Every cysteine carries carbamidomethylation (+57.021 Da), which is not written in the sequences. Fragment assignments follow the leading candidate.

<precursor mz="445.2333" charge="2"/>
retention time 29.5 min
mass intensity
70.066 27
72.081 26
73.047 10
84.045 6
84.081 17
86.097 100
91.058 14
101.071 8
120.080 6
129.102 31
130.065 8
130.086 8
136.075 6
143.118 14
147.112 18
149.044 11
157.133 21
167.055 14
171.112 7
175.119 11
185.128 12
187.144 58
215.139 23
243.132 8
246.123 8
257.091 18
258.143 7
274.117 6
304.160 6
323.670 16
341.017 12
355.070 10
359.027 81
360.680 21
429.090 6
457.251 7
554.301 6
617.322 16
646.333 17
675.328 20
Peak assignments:
imm. L/I 86.097
a2 187.144
b2 215.139
y5 675.328
y1 175.119
imm. E-H2O 84.045
y2 304.160
Possible identities: {"TIEELER": 0.55, "another sequence or form": 0.45}
Neutral mass: 888.452 Da

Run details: Source organism: Nasonia vitripennis. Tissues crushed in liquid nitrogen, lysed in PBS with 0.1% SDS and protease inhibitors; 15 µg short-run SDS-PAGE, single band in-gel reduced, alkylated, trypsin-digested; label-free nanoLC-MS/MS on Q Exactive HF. The peptides result from digestion with trypsin. The data come from Q Exactive HF.